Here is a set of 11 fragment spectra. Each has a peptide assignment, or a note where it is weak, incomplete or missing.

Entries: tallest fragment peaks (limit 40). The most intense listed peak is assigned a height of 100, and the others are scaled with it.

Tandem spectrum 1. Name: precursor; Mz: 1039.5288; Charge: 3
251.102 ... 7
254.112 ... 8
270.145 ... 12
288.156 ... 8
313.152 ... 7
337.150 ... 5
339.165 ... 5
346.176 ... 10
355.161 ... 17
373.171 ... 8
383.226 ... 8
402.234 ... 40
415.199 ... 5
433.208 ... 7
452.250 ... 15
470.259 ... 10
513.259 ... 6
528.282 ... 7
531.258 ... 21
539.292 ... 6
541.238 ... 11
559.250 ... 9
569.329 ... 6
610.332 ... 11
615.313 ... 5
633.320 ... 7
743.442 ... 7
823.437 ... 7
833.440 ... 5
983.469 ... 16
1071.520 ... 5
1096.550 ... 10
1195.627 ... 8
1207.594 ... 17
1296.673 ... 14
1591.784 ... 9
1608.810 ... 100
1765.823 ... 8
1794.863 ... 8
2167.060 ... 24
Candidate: YSLSSLVTVPSSTWPSQTVIC(+57.02)NVAHPASK
Confidence: fairly high, 90%
Runners-up: none in contention
PTMs: carbamidomethylation on C21
Matched intensity: 67%
Bond coverage: 12 of 28
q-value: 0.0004
Annotation: b_2 at 251.102, y_5++ at 270.145, y_3-NH3 at 288.156, internal-PSQ at 313.152, b_3-H2O at 346.176, internal-PSST at 373.171, y_4 at 402.234, b_4-H2O at 433.208, y_5 at 539.292, internal-PSSTW at 559.250, y_6 at 610.332, b_6-H2O at 633.320, y_8 at 823.437, b_8-H2O at 833.440, y_9 at 983.469, y_10 at 1096.550, y_11 at 1195.627, y_12 at 1296.673, y_15-NH3 at 1591.784, y_15 at 1608.810, y_16 at 1794.863, y_20 at 2167.060

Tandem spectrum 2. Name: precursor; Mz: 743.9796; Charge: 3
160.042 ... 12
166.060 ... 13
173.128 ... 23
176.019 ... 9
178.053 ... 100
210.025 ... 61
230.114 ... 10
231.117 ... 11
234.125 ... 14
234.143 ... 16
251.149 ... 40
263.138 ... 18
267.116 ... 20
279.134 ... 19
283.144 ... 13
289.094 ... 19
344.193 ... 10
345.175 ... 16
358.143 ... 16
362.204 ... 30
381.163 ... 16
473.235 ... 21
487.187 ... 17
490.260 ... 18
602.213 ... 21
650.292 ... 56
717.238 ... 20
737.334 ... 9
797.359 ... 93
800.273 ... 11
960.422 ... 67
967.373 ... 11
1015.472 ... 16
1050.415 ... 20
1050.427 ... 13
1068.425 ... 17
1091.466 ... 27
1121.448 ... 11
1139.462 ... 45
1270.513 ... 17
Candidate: IHPMEEDDTAMYFC(+57.02)QQSK
Confidence: high, 99%
Runners-up: none in contention
PTMs: carbamidomethylation on C14
Matched intensity: 63%
Bond coverage: 11 of 17
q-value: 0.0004
Annotation: b_4-H2O++ at 231.117, y_2 at 234.143, b_2 at 251.149, internal-C(+57.02)Q at 289.094, y_3-H2O at 344.193, y_3-NH3 at 345.175, internal-PME at 358.143, y_3 at 362.204, y_4-NH3 at 473.235, internal-PMEE at 487.187, y_4 at 490.260, internal-MYFC(+57.02) at 602.213, y_5 at 650.292, internal-PMEEDD at 717.238, b_6 at 737.334, y_6 at 797.359, y_7 at 960.422, b_8 at 967.373, b_9-H2O at 1050.415, b_9 at 1068.425, y_8 at 1091.466, b_10-H2O at 1121.448, b_10 at 1139.462, b_11 at 1270.513

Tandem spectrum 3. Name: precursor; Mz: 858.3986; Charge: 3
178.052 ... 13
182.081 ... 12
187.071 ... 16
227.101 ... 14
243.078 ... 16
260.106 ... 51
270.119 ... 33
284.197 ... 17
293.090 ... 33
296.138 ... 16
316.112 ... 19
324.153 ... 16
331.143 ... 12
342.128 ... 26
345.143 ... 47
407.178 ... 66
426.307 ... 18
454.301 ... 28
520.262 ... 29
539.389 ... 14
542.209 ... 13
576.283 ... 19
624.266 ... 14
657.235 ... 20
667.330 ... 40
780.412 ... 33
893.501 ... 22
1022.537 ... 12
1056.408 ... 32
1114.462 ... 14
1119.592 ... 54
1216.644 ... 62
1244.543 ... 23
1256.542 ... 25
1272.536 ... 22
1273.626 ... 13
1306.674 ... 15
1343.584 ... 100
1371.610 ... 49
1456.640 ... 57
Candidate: IGEEQSPEDAEDGPPELLFIHGGH
Confidence: fairly high, 90%
Runners-up: none in contention
PTMs: none
Matched intensity: 39%
Bond coverage: 9 of 23
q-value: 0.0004
Organism: Mus musculus
Annotation: y_3 at 270.119, internal-GEE at 316.112, internal-PPE at 324.153, internal-PED at 342.128, y_4 at 407.178, y_5 at 520.262, internal-PEDAE at 542.209, internal-PEDAED at 657.235, y_6 at 667.330, y_7 at 780.412, y_8 at 893.501, y_9 at 1022.537, y_10 at 1119.592, y_11 at 1216.644

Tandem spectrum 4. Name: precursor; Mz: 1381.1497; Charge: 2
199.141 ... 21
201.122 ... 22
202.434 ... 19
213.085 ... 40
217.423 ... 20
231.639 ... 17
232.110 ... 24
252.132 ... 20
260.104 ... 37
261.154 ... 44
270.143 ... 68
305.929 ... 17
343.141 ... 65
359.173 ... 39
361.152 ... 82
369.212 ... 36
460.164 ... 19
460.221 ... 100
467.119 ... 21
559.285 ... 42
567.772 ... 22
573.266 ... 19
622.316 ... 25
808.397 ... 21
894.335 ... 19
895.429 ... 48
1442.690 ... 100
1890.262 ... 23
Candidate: VTC(+57.02)VVVDVSEDDPDVHVSWFVDNK picked at isotope +1
Confidence: fairly high, 90%
Runners-up: none in contention
PTMs: carbamidomethylation on C3
Matched intensity: 69%
Bond coverage: 9 of 23
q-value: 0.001
Annotation: internal-VV at 199.141, b_2 at 201.122, internal-DP at 213.085, internal-C(+57.02)V-CO at 232.110, internal-C(+57.02)V at 260.104, y_2 at 261.154, b_3-H2O at 343.141, internal-C(+57.02)VV at 359.173, b_3 at 361.152, b_4 at 460.221, b_5 at 559.285, y_5 at 622.316, y_6 at 808.397, y_7 at 895.429, y_12 at 1442.690

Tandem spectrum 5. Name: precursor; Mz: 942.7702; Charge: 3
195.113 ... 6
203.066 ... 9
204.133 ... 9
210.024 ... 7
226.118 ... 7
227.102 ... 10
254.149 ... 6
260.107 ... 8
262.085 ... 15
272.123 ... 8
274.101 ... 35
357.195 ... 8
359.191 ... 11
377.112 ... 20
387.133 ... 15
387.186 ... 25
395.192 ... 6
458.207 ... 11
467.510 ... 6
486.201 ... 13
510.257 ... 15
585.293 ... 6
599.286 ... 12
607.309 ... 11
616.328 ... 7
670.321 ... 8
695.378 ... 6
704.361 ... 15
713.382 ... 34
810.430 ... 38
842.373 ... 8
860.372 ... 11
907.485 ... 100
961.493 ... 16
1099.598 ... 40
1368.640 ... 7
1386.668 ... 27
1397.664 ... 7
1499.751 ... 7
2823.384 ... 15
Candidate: GVDWSDSLPEC(+57.02)VIATC(+57.02)EPPPPISN(+0.98)GK
Confidence: fairly high, 85%
Runners-up: other - very low, 15%
PTMs: carbamidomethylation on C11, carbamidomethylation on C16 and deamidation on N24
Matched intensity: 59%
Bond coverage: 9 of 25
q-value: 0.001
Organism: Mus musculus
Annotation: internal-PP at 195.113, internal-SD at 203.066, y_2 at 204.133, internal-PE at 227.102, internal-C(+57.02)V at 260.107, internal-TC(+57.02) at 262.085, b_3 at 272.123, y_7++ at 357.195, internal-PEC(+57.02) at 387.133, b_4 at 458.207, internal-PEC(+57.02)V at 486.201, y_10-NH3++ at 510.257, internal-PEC(+57.02)VI at 599.286, internal-PPPISN(+0.98) at 607.309, y_6 at 616.328, internal-PEC(+57.02)VIA at 670.321, y_7-H2O at 695.378, y_7 at 713.382, y_8 at 810.430, b_8-H2O at 842.373, b_8 at 860.372, y_9 at 907.485, y_13 at 1368.640

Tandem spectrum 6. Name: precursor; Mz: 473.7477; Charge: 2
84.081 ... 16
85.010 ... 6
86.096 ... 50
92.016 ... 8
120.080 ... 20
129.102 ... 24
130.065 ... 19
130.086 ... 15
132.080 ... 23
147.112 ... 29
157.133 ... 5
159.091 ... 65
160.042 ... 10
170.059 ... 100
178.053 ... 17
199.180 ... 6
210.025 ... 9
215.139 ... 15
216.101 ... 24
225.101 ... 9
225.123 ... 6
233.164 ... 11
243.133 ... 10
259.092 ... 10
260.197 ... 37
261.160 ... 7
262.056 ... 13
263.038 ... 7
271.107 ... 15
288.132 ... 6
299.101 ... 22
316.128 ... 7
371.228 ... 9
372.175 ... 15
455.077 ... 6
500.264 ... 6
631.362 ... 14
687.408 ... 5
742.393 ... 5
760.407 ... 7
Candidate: WEIEELK
Confidence: high, 98%
Runners-up: none in contention
PTMs: none
Matched intensity: 45%
Bond coverage: 4 of 6
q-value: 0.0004
Organism: Mus musculus
Annotation: immonium K-NH3 at 84.081, immonium L/I at 86.096, y_1-H2O at 129.102, y_1-NH3 at 130.086, y_1 at 147.112, immonium W at 159.091, y_2 at 260.197, a_2 at 288.132, b_2 at 316.128, y_3-H2O at 371.228, internal-EIE at 372.175, y_4-H2O at 500.264, y_5 at 631.362, y_6-H2O at 742.393, y_6 at 760.407

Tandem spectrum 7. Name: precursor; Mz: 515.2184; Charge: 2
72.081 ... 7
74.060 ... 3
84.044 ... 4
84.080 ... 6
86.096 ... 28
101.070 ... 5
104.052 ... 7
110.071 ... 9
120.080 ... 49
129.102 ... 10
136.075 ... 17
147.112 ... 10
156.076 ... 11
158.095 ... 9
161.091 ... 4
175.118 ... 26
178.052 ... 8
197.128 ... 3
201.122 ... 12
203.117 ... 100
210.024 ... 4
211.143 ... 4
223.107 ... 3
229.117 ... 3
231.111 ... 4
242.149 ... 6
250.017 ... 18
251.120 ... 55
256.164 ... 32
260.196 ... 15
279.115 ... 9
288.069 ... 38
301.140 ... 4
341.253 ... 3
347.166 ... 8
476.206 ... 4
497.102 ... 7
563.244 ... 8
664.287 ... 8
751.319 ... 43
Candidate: FMSTSEGDR
Confidence: medium, 75%
Runners-up: other - very low, 25%
Annotation: immonium T at 74.060, immonium E-H2O at 84.044, immonium M at 104.052, immonium F at 120.080, y_1 at 175.118, a_2 at 251.120, b_2 at 279.115, y_3 at 347.166, y_4 at 476.206, y_5 at 563.244, y_6 at 664.287, y_7 at 751.319

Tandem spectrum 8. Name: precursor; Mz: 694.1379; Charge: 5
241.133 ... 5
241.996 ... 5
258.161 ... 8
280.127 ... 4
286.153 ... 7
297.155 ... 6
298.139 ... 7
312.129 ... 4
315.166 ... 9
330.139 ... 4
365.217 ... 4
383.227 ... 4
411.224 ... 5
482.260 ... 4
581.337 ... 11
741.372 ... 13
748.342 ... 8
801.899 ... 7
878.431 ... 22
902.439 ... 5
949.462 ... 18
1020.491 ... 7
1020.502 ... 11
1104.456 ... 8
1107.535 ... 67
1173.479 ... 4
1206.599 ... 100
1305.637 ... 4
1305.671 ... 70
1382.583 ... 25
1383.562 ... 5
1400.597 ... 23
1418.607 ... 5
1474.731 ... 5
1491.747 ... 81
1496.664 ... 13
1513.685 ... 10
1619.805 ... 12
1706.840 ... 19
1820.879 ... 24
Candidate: no peptide assigned

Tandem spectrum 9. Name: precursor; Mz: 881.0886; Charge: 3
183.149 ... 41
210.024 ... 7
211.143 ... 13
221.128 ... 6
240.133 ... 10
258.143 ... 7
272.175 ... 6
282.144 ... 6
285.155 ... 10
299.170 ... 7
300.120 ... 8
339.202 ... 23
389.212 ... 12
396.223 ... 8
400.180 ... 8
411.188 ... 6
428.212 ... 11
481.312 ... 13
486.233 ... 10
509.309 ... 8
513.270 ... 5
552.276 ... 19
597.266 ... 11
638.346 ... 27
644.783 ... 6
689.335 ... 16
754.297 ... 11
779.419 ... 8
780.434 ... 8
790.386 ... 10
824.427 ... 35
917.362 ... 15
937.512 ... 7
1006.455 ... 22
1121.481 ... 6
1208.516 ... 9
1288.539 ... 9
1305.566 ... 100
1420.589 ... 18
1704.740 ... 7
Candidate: PIQGLEWIGNIDPSDSETHYNQK
Confidence: high, 99%
Runners-up: none in contention
PTMs: none
Matched intensity: 82%
Bond coverage: 16 of 22
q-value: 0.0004
Annotation: a_2 at 183.149, b_2 at 211.143, y_2-NH3 at 258.143, internal-IGN at 285.155, internal-IQG at 299.170, internal-DPS at 300.120, b_3 at 339.202, y_3 at 389.212, b_4 at 396.223, internal-GNID at 400.180, internal-QGLE at 428.212, a_5 at 481.312, internal-GLEW at 486.233, b_5 at 509.309, y_4 at 552.276, b_6 at 638.346, y_5 at 689.335, y_6 at 790.386, b_7 at 824.427, b_8 at 937.512, y_8 at 1006.455, y_9 at 1121.481, y_10 at 1208.516, y_11-NH3 at 1288.539, y_11 at 1305.566, y_12 at 1420.589, y_15 at 1704.740

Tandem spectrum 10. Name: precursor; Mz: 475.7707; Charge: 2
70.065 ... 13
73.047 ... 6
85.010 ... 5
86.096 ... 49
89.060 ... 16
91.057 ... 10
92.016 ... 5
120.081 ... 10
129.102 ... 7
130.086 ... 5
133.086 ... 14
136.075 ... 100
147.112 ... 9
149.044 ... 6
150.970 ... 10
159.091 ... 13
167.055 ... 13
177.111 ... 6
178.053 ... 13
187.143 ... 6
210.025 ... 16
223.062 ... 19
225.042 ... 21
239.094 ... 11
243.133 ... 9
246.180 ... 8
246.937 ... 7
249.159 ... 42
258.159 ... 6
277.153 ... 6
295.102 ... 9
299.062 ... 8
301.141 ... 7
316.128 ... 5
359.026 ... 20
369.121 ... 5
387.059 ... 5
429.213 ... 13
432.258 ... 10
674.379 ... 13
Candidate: YLIEWVK
Confidence: low, 40%
Runners-up: other - low, 60%
Annotation: immonium L/I at 86.096, y_1-H2O at 129.102, y_1-NH3 at 130.086, immonium Y at 136.075, y_1 at 147.112, immonium W at 159.091, internal-IE at 243.133, y_2 at 246.180, a_2 at 249.159, b_2 at 277.153, internal-EW at 316.128, internal-IEW at 429.213, y_3 at 432.258, y_5 at 674.379

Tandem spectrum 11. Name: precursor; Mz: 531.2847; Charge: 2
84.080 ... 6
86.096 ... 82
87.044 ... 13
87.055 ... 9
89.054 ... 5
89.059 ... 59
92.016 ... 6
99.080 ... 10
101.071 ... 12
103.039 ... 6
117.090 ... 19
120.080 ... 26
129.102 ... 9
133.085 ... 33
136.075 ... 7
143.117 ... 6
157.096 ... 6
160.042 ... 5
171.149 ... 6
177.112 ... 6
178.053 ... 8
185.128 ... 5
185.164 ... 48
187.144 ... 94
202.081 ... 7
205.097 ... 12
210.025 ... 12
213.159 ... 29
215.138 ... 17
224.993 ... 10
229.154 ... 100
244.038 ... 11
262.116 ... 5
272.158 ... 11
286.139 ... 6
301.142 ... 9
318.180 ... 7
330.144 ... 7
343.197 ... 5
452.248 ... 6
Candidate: TIGVSNFNPL
Confidence: very low, 30%
Runners-up: other - medium, 70%
Annotation: immonium L/I at 86.096, immonium N at 87.055, immonium F at 120.080, internal-GV-CO at 129.102, internal-GV at 157.096, a_2 at 187.144, internal-SN at 202.081, b_2 at 215.138, y_2 at 229.154, internal-NF at 262.116, b_3 at 272.158, y_3 at 343.197

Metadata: The origin of the sample is Mus musculus. The study examines how loss of the IQ-motif protein IQCN causes sperm head defects and fertilization failure. Calmodulin was immunoprecipitated from testes of wild-type and Iqcn knockout mice (two per group) and co-precipitated proteins were quantified label-free by LC-MS to find calmodulin-binding proteins altered by IQCN loss. Cleavage enzyme: trypsin. Tandem mass spectra were obtained on Q Exactive HF. The software merged each recognised isotope cluster into one peak at charge 1.